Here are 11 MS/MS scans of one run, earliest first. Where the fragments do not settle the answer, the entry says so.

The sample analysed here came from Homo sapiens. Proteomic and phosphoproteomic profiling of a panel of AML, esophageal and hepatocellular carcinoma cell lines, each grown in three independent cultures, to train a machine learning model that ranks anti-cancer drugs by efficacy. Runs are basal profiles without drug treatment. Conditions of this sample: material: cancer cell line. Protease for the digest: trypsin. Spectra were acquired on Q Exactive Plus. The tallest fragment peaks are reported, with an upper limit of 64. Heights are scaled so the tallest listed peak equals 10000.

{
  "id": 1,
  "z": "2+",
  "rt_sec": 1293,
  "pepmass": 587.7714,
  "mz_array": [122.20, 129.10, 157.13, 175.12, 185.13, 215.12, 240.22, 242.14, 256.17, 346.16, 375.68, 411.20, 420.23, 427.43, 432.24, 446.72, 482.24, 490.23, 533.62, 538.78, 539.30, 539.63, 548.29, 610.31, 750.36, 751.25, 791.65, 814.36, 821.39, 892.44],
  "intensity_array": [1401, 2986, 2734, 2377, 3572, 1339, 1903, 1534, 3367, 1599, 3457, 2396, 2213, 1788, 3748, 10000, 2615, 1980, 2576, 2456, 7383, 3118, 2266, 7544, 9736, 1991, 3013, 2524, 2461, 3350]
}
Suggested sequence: LAAAAS(ph)PHSGGR
Probability: 99%
Chemical formula: C45H76N17O18P; Mass error: -0.8 ppm; Share of listed intensity explained: 58%; Backbone bonds with an ion: 4 of 11; Order taken from the database: L1-A2, A4-S6, P7-G11
Labelled peaks: y10-98^2 at 446.72, y8-98 at 750.36, y6 at 610.31, b2 at 185.13, y8-98^2 at 375.68, b3 at 256.17, y10-98 at 892.44, a2 at 157.13, y11-98^2 at 482.24, y9-98 at 821.39, prec-98^2 at 538.78, y9-98^2 at 411.20, y1 at 175.12, y2-17 at 215.12

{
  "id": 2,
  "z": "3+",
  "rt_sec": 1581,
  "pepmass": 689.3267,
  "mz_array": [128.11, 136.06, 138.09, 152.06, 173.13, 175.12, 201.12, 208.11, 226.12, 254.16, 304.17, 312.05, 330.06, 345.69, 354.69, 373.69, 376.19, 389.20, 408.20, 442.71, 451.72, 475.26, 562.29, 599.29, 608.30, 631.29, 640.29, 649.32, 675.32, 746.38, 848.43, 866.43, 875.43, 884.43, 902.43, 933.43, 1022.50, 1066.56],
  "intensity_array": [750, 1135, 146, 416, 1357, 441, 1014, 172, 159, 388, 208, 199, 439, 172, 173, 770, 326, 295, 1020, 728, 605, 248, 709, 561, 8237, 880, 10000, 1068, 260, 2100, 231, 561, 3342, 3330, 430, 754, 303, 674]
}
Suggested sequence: VTPRPQQTSASS(ph)PSSVNSR
Probability: 95%
Chemical formula: C80H137N28O34P; Mass error: -0.3 ppm; Share of listed intensity explained: 33%; Backbone bonds with an ion: 8 of 18; Order taken from the database: V1-T2, P3-A10, S11-S12, N17-S18
Labelled peaks: y17-98^2 at 884.43, y7 at 746.38, a2 at 173.13, y6 at 649.32, y8-98^2 at 408.20, b2 at 201.12, y7^2 at 373.69, y17^2 at 933.43, y5 at 562.29, b10 at 1066.56, y9-98^2 at 451.72, y1 at 175.12, y9-98 at 902.43, y3 at 376.19, y4 at 475.26

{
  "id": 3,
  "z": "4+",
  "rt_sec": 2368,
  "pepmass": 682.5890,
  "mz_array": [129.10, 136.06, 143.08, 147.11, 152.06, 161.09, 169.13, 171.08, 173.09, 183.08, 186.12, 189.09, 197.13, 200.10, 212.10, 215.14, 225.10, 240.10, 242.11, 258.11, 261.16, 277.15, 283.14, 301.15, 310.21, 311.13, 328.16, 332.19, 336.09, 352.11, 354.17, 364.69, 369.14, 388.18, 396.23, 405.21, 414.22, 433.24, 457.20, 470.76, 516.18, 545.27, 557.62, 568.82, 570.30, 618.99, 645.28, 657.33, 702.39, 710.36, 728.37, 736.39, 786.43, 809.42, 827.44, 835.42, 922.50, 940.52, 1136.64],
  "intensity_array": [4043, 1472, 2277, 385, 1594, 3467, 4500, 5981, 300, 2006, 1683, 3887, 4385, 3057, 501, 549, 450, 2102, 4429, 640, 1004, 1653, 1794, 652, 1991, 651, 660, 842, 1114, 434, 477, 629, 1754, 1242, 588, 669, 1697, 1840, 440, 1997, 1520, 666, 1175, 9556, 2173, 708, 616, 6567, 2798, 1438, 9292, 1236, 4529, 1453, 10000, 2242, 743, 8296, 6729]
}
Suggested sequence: STAQQELDGKPAS(ph)PTPVIVASHTANK
Probability: 80%
Other candidates: STAQQELDGKPASPT(ph)PVIVASHTANK, 20%
Too few site-determining ions to place the modification firmly.
Labelled peaks under the best match: y8 at 827.44, y11^2 at 568.82, y7 at 728.37, y9 at 940.52, y11 at 1136.64, y6 at 657.33, b2-18 at 171.08, y16-98^2 at 786.43, int. PV-28 at 169.13, b3-18 at 242.11, int. PV at 197.13, y1-18 at 129.10, b2 at 189.09, a2 at 161.09, int. AQ at 200.10, y14-98^2 at 702.39, y16^2 at 835.42, y5 at 570.30, int. QE-18 at 240.10, y9^2 at 470.76, int. PVI at 310.21, y4 at 433.24, int. TAQ-18 at 283.14, y8^2 at 414.22, int. GK at 186.12, y8-18 at 809.42, y7-18 at 710.36, b4 at 388.18, int. PAS(ph) at 336.09, y2 at 261.16, y3 at 332.19, y9-18 at 922.50, y18^3 at 618.99, y8-18^2 at 405.21, int. AQQ at 328.16, int. TAQ at 301.15, int. QE at 258.11, y7^2 at 364.69, b6 at 645.28, int. SH at 225.10, int. AQQE at 457.20, y1 at 147.11, int. TA at 173.09

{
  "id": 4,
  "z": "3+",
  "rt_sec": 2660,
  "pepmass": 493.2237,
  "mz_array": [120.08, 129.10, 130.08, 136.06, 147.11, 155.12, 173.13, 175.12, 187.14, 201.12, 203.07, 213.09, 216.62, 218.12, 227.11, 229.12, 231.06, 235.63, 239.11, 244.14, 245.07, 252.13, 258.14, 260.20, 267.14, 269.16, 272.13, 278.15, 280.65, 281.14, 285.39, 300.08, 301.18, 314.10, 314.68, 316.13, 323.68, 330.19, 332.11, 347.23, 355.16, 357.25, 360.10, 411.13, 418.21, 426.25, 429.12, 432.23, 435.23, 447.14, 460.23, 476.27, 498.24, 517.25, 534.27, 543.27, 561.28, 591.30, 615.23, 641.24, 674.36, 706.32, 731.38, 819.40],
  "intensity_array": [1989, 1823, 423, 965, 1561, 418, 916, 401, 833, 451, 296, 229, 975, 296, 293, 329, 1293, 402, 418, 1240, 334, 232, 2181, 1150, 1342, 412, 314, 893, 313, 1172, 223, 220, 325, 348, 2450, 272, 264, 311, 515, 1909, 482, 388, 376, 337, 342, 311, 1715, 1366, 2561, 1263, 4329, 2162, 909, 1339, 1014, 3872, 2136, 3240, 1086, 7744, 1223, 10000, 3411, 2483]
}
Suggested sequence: SRS(ph)FTLDDESLK
Probability: 95%
Chemical formula: C59H97N16O26P; Mass error: -0.3 ppm; Share of listed intensity explained: 62%; Backbone bonds with an ion: 9 of 11; Order taken from the database: S1-R2, F4-T5
Labelled peaks: y6 at 706.32, b5-18 at 641.24, b4-98 at 460.23, y5 at 591.30, y7 at 819.40, y4 at 476.27, b5-98 at 561.28, imm(F) at 120.08, y3 at 347.23, y1-18 at 129.10, y1 at 147.11, int. DD at 231.06, int. DDES at 447.14, b2 at 244.14, b6-98 at 674.36, b5-98^2 at 281.14, y2 at 260.20, y9^2 at 534.27, int. SL-28 at 173.13, int. DES at 332.11, int. SL at 201.12, y1-17 at 130.08, int. DDE at 360.10, int. DES-18 at 314.10, b3 at 411.13, int. DE at 245.07, int. LD at 229.12, int. DD-28 at 203.07, b2-17 at 227.11

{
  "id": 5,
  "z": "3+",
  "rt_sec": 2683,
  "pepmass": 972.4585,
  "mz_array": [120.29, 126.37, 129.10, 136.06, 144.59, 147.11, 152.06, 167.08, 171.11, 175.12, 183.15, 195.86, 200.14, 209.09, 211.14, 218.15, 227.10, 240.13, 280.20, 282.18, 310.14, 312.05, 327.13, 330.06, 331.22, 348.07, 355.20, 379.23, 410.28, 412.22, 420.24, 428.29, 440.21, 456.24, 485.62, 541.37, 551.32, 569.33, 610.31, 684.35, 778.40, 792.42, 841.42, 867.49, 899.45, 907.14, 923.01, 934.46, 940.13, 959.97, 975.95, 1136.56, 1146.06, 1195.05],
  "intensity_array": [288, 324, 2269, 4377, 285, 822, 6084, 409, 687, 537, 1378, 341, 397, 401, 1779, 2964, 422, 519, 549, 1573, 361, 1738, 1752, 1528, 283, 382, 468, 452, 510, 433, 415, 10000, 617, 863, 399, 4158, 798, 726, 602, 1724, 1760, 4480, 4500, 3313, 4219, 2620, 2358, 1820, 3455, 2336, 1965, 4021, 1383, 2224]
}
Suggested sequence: TPEKLDNTPAS(ph)PPRS(ph)PAEPNDIPIAK
Probability: 90%
Chemical formula: C120H197N33O47P2; Mass error: +0.7 ppm; Share of listed intensity explained: 63%; Backbone bonds with an ion: 10 of 25; Order taken from the database: T1-K4, N7-T8, P9-S11, P12-E18, P19-D21, P23-I24
Labelled peaks: y4 at 428.29, y15^2 at 841.42, y15-98^2 at 792.42, b8 at 899.45, y5 at 541.37, b11-98 at 1136.56, y8 at 867.49, y2 at 218.15, y18-98^2 at 959.97, y1-18 at 129.10, b18-98^2 at 975.95, int. IP at 211.14, int. PND at 327.13, b6 at 684.35, int. PIA at 282.18, int. IP-28 at 183.15, b4 at 456.24, y1 at 147.11, b5-18 at 551.32, b5 at 569.33, a2 at 171.11, int. PNDI at 440.21, y4-18 at 410.28, int. PEK at 355.20, int. PE at 227.10, int. PE-18 at 209.09, y2-18 at 200.14, b3-18 at 310.14

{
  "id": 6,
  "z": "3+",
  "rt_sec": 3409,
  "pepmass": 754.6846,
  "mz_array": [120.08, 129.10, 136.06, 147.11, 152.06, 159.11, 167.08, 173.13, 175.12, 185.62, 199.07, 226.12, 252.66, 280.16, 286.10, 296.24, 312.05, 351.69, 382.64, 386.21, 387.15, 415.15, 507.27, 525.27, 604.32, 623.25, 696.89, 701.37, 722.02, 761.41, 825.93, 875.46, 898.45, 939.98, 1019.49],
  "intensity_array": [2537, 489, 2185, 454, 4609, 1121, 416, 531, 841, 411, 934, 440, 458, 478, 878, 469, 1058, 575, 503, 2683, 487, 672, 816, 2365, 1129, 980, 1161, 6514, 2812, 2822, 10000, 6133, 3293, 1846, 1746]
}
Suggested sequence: S(ph)ESEVEEAAAIIAQRPDNPR
Probability: 75%
Other candidates: SES(ph)EVEEAAAIIAQRPDNPR, 10%
Too few site-determining ions to place the modification firmly.
Labelled peaks under the best match: y15^2 at 825.93, y16^2 at 875.46, y14^2 at 761.41, prec-98^3 at 722.02, y3 at 386.21, y17^2 at 939.98, y13^2 at 696.89, b2-98 at 199.07, b3-98 at 286.10, y1 at 175.12, b4-98 at 415.15

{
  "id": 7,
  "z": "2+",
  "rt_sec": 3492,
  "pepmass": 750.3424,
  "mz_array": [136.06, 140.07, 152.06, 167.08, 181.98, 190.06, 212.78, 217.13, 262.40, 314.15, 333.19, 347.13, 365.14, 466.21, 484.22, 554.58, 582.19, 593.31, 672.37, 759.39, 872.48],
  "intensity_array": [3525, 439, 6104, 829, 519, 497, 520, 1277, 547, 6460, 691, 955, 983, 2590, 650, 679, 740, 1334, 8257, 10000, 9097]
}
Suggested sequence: ESS(ph)PFLSPLEASR
Probability: 85%
Chemical formula: C62H99N16O25P; Mass error: -0.2 ppm; Share of listed intensity explained: 52%; Backbone bonds with an ion: 4 of 12; Order taken from the database: E1-F5, P8-E10, A11-R13
Labelled peaks: y7 at 759.39, y8 at 872.48, y6 at 672.37, y11-98^2 at 593.31, y3 at 333.19

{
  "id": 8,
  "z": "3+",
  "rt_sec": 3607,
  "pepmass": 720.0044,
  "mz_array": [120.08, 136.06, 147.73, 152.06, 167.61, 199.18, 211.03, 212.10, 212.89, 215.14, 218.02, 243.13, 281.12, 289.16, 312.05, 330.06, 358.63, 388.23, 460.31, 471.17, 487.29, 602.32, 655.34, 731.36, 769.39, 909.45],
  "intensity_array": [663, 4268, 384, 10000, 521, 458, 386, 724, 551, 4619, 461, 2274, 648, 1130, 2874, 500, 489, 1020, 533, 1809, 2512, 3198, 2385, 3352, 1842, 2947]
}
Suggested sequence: LEPNS(ph)PMHGGTLLEDVVGGR
Probability: 90%
Chemical formula: C88H145N26O33PS; Mass error: -0.6 ppm; Share of listed intensity explained: 51%; Backbone bonds with an ion: 8 of 19; Order taken from the database: L1-E2, P3-S5, P6-M7, H8-L13, G18-R20
Labelled peaks: a2 at 215.14, y7 at 731.36, y6 at 602.32, y18-98^2 at 909.45, y5 at 487.29, y13^2 at 655.34, b2 at 243.13, y15^2 at 769.39, y3 at 289.16, y4 at 388.23, int. PN at 212.10

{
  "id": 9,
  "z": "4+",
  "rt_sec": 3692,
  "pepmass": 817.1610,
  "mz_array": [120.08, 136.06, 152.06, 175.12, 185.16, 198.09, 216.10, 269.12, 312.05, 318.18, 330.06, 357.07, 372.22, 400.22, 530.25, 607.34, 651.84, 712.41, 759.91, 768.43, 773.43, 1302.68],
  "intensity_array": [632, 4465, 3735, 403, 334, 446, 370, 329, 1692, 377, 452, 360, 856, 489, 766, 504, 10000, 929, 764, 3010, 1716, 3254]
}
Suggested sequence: AGSALPGFANS(ph)PAGSTSVVLVPPAHGTLVPDGNK
Probability: 35%
Other candidates: AGSALPGFANSPAGSTS(ph)VVLVPPAHGTLVPDGNK, 10%; AGSALPGFANSPAGS(ph)TSVVLVPPAHGTLVPDGNK, 10%
Too few site-determining ions to place the modification firmly.
Labelled peaks under the best match: y13^2 at 651.84, y13 at 1302.68, a5 at 372.22, y5 at 530.25, imm(F) at 120.08, b5 at 400.22, b3-18 at 198.09, y3 at 318.18, b3 at 216.10, b4-18 at 269.12

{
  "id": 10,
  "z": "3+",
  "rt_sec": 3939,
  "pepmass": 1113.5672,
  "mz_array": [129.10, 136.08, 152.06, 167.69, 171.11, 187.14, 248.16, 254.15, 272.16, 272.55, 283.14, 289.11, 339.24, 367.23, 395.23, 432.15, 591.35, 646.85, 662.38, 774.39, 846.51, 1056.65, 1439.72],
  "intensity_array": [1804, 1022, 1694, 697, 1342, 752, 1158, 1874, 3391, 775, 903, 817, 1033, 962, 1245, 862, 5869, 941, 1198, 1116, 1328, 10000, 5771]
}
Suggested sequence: VATIQQC(cam)QS(ph)PTNYLQGLDGKPIIAAPVFTK
Probability: 70%
Other candidates: VATIQQC(cam)QSPT(ph)NYLQGLDGKPIIAAPVFTK, 10%; VATIQQC(cam)QSPTNY(ph)LQGLDGKPIIAAPVFTK, 10%
Too few site-determining ions to place the modification firmly.
Labelled peaks under the best match: y10 at 1056.65, y5 at 591.35, b3 at 272.16, b3-18 at 254.15, y1-18 at 129.10, b2 at 171.11, y8 at 846.51, y3 at 395.23, y6 at 662.38, y2 at 248.16, int. KPI at 339.24, imm(Y) at 136.08, b4-18 at 367.23

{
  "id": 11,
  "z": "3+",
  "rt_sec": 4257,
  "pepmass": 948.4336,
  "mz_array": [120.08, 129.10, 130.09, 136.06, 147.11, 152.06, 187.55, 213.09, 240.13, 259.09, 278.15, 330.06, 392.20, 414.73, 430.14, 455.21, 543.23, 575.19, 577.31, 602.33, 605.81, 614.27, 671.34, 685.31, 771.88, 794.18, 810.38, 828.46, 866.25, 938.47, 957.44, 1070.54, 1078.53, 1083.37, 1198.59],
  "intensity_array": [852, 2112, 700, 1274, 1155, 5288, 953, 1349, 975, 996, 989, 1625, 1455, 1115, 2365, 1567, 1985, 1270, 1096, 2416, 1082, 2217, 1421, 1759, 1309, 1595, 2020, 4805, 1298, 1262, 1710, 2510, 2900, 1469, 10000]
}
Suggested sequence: (pyro)-QTELFAHFIQPSAQKS(ph)PTS(ph)PLNMK
Probability: 75%
Other candidates: (pyro)-QTELFAHFIQPS(ph)AQKSPTS(ph)PLNMK, 10%; (pyro)-QTELFAHFIQPSAQKSPT(ph)S(ph)PLNMK, 5%
Too few site-determining ions to place the modification firmly.
Labelled peaks under the best match: b10 at 1198.59, b9 at 1070.54, y5 at 602.33, y1-18 at 129.10, b7 at 810.38, b8 at 957.44, b4 at 455.21, y3 at 392.20, b2 at 213.09, b17-98^2 at 938.47, y1 at 147.11, y2 at 278.15, imm(F) at 120.08, y1-17 at 130.09